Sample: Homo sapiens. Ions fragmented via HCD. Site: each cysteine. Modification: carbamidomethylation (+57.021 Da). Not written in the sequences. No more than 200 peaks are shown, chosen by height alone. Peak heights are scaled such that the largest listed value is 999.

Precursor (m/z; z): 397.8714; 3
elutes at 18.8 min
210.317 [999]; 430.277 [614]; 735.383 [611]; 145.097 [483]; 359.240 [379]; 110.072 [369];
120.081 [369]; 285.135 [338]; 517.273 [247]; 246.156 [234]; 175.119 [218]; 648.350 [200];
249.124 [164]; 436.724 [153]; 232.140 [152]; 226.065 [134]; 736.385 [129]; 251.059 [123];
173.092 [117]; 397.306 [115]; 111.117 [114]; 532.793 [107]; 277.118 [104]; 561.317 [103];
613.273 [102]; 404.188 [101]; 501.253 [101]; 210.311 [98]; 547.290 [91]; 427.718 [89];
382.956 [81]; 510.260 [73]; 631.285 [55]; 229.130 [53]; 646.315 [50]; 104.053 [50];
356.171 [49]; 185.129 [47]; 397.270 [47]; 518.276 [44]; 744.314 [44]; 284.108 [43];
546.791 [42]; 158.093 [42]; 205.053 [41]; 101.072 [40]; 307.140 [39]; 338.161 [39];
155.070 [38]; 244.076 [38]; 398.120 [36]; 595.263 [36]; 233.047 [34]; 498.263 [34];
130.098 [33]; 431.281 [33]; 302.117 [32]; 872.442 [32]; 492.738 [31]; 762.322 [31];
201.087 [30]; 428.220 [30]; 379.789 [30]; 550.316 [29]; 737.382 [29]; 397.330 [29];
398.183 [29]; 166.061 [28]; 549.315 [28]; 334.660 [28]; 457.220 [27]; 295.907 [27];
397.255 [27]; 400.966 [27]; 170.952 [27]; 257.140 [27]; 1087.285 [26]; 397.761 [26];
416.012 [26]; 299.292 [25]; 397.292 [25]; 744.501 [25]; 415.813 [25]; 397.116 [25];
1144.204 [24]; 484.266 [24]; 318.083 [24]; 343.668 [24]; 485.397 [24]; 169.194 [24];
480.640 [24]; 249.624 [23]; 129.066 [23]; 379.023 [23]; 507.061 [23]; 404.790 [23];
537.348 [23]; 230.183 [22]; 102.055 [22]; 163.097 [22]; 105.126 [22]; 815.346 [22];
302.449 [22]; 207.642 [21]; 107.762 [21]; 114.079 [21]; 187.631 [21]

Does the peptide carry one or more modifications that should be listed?
None.

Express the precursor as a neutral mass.
1190.592 Da, from (m/z − 1.00728) × 3.

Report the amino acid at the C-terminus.
It is arginine (R).

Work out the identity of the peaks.
175.119 -> y1 +R | 246.156 -> y2 +A | 359.240 -> y3 +L | 430.277 -> y4 +A | 561.317 -> y5 +M | 648.350 -> y6 +S | 735.383 -> y7 +S | 872.442 -> y8 +H | 436.724 -> y8++ | 510.260 -> y9++ +F | 173.092 -> b2 +TA | 457.220 -> b4 +FH | 631.285 -> b6 +SS | 762.322 -> b7 +M | 158.093 -> y1-NH3 | 229.130 -> y2-NH3 | 427.718 -> y8-H2O++ | 501.253 -> y9-H2O++ | 613.273 -> b6-H2O | 307.140 -> b6-H2O++ | 744.314 -> b7-H2O | 815.346 -> b8-H2O | 145.097 -> a2 | 185.129 -> internal AL | 257.140 -> internal FH-CO | 285.135 -> internal FH | 356.171 -> internal AFH | 104.053 -> Imm-M | 110.072 -> Imm-H | 120.081 -> Imm-F | 428.220 -> y8-H2O++ isotope | 431.281 -> y4 isotope | 736.385 -> y7 isotope | 737.382 -> y7 2nd isotope

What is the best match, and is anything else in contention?
TAFHSSMALAR
Estimated probability: 0.99

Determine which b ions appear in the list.
b2, b4, b6 and b7.

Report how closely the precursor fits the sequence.
A theoretical m/z of 397.8695 puts the error at +4.8 ppm.

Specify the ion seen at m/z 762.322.
The peak at m/z 762.322 is assigned to b7, which represents the first 7 residues (TAFHSSM), charge 1+.

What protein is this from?
Transcriptional enhancer factor TEF-3 (TEAD4, Q15561), residues 142 to 152.